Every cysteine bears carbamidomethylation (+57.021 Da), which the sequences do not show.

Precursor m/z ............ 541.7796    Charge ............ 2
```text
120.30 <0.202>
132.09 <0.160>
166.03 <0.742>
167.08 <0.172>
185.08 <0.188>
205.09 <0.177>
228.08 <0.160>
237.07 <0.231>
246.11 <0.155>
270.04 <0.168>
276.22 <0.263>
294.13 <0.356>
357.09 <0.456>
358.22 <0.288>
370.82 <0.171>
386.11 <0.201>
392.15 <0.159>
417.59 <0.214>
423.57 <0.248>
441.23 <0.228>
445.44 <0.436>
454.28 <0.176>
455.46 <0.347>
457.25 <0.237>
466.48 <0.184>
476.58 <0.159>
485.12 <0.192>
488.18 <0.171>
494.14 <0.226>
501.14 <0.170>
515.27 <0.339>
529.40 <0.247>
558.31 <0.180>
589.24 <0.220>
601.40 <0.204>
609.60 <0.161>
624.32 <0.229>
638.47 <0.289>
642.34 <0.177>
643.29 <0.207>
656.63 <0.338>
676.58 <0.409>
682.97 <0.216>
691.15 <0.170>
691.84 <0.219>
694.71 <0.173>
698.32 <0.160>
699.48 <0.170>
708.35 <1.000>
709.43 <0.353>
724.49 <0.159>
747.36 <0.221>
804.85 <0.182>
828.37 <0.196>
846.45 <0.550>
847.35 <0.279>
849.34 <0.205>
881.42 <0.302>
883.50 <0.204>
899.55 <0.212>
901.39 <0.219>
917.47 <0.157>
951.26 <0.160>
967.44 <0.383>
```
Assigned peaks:
y1 +F: 166.03
y2 +A: 237.07
y3 +G: 294.13
y4 +F: 441.23
y7 +PGL: 708.35
b6: 529.40
b7 +L: 642.34
b9 +FG: 846.45
b10 +A: 917.47
y3-H2O: 276.22
b3-H2O: 270.04
b4-H2O: 357.09
b5-H2O: 454.28
b7-H2O: 624.32
b9-H2O: 828.37
b10-H2O: 899.55
y7 isotope: 709.43
b9 isotope: 847.35
Peptide matches:
1. LSSSPGLFGAF, probability 0.99
PTMs: none | Elemental formula: C51H75N11O15 | Monoisotopic mass: 1081.5444 Da | Matched intensity: 37% | Bond coverage: 6 of 10 | Observed mass: 1081.545 Da | Peptide ends: one end was not made by the enzyme | Residues the ladder does not order: L1-S4, P5-G6

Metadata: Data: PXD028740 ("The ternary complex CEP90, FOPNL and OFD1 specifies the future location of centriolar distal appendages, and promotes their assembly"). Species of origin: Homo sapiens. Sample conditions: strain: HEK293 Flp-In T-REx; material: centrosome-nucleus complexes; extract: streptavidin pull-down (BioID). The proteins had been digested by trypsin. The instrument in this experiment was Orbitrap Fusion; ions were fragmented by CID. Low-resolution MS/MS; allow 0.5 m/z on fragment masses.